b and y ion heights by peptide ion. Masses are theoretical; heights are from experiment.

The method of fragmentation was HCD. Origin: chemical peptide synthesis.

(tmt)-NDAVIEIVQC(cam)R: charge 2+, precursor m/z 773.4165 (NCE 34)
175.119	44	y1
335.150	15	y2
344.213	24	b1
459.240	93	b2
463.208	11	y3
530.277	70	b3
562.277	11	y4
629.346	86	b4
675.361	30	y5
742.430	42	b5
804.403	15	y6
871.472	100	b6
917.487	20	y7
984.556	29	b7
1016.556	18	y8
1083.625	12	b8
1087.593	60	y9
1202.620	19	y10
1371.714	10	b10

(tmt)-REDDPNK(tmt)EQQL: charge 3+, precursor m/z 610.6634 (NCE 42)
132.102	2	y1
258.161	1	b2^2
315.674	44	b3^2
373.188	100	b4^2
386.271	3	b1
478.735	3	b6^2
630.341	7	b3
657.364	2	b7^2
721.886	4	b8^2
745.368	19	b4
785.915	3	b9^2
874.520	2	y5
956.464	1	b6
1085.615	9	y7

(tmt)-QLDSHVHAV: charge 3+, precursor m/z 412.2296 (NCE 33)
118.086	34	y1
189.123	33	y2
281.658	17	y5^2
325.174	34	y6^2
326.182	37	y3
358.229	92	b1
405.719	92	b5^2
425.251	15	y4
455.253	28	b6^2
471.313	32	b2
523.783	37	b7^2
559.301	6	b8^2
562.310	6	y5
586.340	100	b3
649.342	4	y6
673.372	42	b4
764.369	3	y7
810.431	49	b5
877.453	2	y8
909.499	47	b6

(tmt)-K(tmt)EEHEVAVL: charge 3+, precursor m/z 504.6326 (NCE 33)
132.102	9	y1
231.170	11	y2
358.739	2	b2^2
423.260	6	b3^2
491.790	30	b4^2
556.311	78	b5^2
605.845	49	b6^2
641.364	100	b7^2
690.898	9	b8^2

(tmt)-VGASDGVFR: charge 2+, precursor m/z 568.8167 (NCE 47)
175.119	82	y1
322.187	11	y2
329.239	24	b1
386.260	19	b2
457.297	21	b3
478.277	100	y4
544.329	11	b4
593.304	4	y5
659.356	56	b5
716.378	53	b6
751.373	3	y7
808.395	17	y8
815.446	7	b7

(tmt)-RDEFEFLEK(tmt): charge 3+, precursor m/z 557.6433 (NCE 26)
251.153	29	b2^2
309.705	7	y3^2
315.674	29	b3^2
376.276	44	y1
383.239	5	y4^2
389.208	6	b4^2
453.730	75	b5^2
505.318	100	y2
527.264	68	b6^2
583.806	77	b7^2
618.402	45	y3
648.327	40	b8^2
765.471	37	y4
894.513	5	y5
906.452	12	b5
1041.582	12	y6
1053.520	11	b6
1170.624	7	y7

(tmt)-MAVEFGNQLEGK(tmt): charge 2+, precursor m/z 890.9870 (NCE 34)
361.211	65	b1
376.276	22	y1
432.248	86	b2
433.297	100	y2
531.316	75	b3
562.340	43	y3
660.359	98	b4
675.424	27	y4
803.482	18	y5
807.427	49	b5
864.449	10	b6
917.525	22	y6
974.547	69	y7
978.492	16	b7
1106.550	20	b8
1121.615	49	y8
1219.634	12	b9
1250.658	33	y9
1348.677	29	b10
1349.726	37	y10
1420.763	27	y11

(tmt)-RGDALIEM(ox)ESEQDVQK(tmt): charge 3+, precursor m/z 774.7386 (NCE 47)
193.639	2	b1^2
222.150	2	b2^2
279.664	100	b3^2
315.182	31	b4^2
371.724	37	b5^2
376.276	66	y1
386.271	14	b1
428.266	25	b6^2
443.293	5	b2
492.787	38	b7^2
504.334	40	y2
558.320	51	b3
566.305	3	b8^2
603.403	23	y3
629.357	32	b4
718.430	13	y4
742.441	47	b5
846.488	4	y5
855.525	15	b6
984.568	19	b7
1062.563	2	y7

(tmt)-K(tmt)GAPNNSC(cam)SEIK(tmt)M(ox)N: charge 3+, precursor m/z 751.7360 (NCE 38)
133.061	3	y1
280.096	5	y2
294.218	6	b1^2
322.728	11	b2^2
358.247	56	b3^2
406.773	5	b4^2
463.795	36	b5^2
520.816	62	b6^2
564.332	38	b7^2
587.428	15	b1
637.354	17	y3
644.348	26	b8^2
644.450	9	b2
687.864	21	b9^2
715.487	35	b3
750.438	9	y4
752.385	100	b10^2
808.927	20	b11^2
879.481	5	y5
926.582	9	b5
966.513	8	y6
1213.575	3	y8
1327.618	3	y9
1503.763	3	b10

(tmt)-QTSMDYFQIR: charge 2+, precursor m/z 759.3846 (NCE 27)
175.119	34	y1
288.203	4	y2
358.229	39	b1
416.262	4	y3
459.276	9	b2
546.308	7	b3
563.330	3	y4
677.349	6	b4
726.393	99	y5
792.376	100	b5
841.420	3	y6
955.439	18	b6
972.461	4	y7
1059.493	10	y8
1102.508	9	b7
1160.541	19	y9
1230.566	13	b8
1343.650	6	b9

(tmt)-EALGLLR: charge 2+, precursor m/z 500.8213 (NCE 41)
175.119	69	y1
288.203	5	y2
359.213	21	b1
401.287	2	y3
430.250	25	b2
458.309	7	y4
543.334	20	b3
571.393	5	y5
600.355	100	b4
642.430	26	y6
713.440	37	b5